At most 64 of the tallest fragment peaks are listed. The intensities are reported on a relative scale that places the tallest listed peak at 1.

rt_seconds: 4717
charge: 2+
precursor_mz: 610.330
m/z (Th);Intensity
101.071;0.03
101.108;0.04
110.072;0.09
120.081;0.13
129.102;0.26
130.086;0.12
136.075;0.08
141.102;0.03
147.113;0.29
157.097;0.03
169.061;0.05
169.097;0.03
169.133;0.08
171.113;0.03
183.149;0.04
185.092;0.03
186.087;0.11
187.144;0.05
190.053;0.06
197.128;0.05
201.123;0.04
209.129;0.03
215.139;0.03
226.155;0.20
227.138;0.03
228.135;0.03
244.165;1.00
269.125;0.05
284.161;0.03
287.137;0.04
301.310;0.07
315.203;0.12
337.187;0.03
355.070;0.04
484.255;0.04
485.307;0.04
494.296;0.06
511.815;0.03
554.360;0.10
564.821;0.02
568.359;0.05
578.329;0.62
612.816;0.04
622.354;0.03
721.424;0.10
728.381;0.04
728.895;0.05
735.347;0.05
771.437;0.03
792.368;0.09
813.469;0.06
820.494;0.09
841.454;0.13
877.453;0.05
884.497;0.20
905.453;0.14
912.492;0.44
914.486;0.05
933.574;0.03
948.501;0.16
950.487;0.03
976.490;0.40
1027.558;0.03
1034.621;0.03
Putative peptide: [Acetyl]-M[Oxidation]FRIEGLAPK
Match probability: 0.99
Chemical formula: C55H90N14O15S; Backbone bonds with an ion: 6 of 9; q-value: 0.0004; Protein match: Mitochondrial import receptor subunit TOM5 homolog (Tomm5, B1AXP6); Location: 1-10; Taxon: Mus musculus
Peak annotations: 147.113 = y1 +K, 244.165 = y2 +P, 315.203 = y3 +A, 485.307 = y5 +GL, 190.053 = b1 +[Acetyl]-M[Oxidation], 735.347 = b5, 792.368 = b6 +G, 905.453 = b7 +L, 976.490 = b8 +A, 129.102 = y1-H2O, 130.086 = y1-NH3, 226.155 = y2-H2O, 227.138 = y2-NH3, 841.454 = b7-CH4SO, 912.492 = b8-CH4SO, 877.453 = a7, 948.501 = a8, 578.329 = precursor-CH4SO^2, 101.108 = immonium K, 120.081 = immonium F
Apparently also in the isolation window: GQTLVVQFTVK, charge 2, m/z 610.36; its peaks: 186.087 = b2, 287.137 = b3, 494.296 = y4, 622.354 = y5, 721.424 = y6, 820.494 = y7, 933.574 = y8, 1034.621 = y9

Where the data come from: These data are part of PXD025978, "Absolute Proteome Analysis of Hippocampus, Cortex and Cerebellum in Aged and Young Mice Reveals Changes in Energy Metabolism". The sample material stems from Mus musculus. The sample: strain: C57BL/10J; extract: SDS lysate, MED FASP LysC and trypsin digest. For digestion, trypsin was used. The peptide ions were fragmented by HCD; the mass spectrometer was Q Exactive HF.